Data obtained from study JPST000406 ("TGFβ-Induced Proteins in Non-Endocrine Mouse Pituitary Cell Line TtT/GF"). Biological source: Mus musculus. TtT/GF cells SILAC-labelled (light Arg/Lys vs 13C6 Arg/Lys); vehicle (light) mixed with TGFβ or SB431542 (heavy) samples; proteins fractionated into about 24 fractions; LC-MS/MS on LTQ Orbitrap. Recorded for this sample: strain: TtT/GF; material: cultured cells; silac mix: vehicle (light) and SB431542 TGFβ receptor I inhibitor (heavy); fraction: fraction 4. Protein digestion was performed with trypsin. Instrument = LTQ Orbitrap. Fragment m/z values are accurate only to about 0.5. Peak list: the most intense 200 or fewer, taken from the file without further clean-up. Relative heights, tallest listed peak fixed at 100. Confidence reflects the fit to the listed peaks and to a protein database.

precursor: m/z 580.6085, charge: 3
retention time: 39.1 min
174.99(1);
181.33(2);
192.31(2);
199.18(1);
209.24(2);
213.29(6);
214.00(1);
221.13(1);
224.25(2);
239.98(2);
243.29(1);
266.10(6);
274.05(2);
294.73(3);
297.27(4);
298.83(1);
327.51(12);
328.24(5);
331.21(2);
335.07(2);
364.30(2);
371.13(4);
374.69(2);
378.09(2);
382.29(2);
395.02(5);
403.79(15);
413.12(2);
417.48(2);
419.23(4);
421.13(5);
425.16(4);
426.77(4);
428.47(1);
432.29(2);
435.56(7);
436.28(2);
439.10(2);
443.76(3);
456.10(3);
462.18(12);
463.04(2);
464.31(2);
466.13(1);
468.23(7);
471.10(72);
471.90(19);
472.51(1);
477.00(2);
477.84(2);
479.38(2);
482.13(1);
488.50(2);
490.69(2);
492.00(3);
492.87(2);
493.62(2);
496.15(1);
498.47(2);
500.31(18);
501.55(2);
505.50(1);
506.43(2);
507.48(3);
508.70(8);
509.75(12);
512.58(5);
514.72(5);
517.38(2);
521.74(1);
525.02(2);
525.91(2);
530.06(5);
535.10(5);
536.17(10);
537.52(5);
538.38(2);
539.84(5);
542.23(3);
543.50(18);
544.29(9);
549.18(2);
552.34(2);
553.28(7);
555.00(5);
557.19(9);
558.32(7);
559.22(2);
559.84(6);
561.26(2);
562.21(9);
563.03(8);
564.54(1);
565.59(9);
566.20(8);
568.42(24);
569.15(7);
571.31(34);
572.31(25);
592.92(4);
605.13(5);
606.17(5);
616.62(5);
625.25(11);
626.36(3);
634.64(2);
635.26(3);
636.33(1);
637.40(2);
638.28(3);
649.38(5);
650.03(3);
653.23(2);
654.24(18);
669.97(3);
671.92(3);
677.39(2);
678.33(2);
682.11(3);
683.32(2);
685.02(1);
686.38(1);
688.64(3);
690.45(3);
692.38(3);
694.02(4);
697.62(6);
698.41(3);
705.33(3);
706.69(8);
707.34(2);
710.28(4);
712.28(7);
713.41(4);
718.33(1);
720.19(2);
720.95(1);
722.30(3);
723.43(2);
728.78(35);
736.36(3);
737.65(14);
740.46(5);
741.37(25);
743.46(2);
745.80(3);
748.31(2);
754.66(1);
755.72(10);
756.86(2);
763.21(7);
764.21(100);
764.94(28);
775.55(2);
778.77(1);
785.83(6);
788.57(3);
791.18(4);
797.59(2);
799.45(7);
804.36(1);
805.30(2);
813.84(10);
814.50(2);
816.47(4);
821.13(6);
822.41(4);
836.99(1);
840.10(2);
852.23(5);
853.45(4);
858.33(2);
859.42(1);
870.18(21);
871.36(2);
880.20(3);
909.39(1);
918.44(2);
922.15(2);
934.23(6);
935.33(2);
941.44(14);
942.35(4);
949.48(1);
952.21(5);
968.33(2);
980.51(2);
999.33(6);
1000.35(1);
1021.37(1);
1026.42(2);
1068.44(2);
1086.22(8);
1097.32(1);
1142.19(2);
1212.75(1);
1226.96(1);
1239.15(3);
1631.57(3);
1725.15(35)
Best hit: MK(+6)PDFSSAESPEMSGK(+6) (prob. 0.99)
Matched intensity: 29%
Neutral mass: 1738.804 Da
Stretches of unproven order: M1-K2, P3-F5, A8-E9, E12-M13, S14-K16
Matched peaks:
m/z 471.10: y9^2
m/z 728.78: y14-H2O^2
m/z 741.37: y7
m/z 870.18: y8 or b8
m/z 543.50: b10^2
m/z 500.31: b9^2
m/z 654.24: y6
m/z 941.44: y9
m/z 737.65: y14^2
m/z 462.18: y9-H2O^2
m/z 327.51: y6^2
m/z 625.25: b5
m/z 557.19: y5
m/z 712.28: b6
m/z 799.45: b7
m/z 266.10: b2
m/z 999.33: b9
m/z 514.72: y10^2
m/z 297.27: y3
m/z 942.35: y9+i
m/z 713.41: b6+i
m/z 626.36: b5+i
m/z 722.30: b13^2
m/z 1000.35: b9+i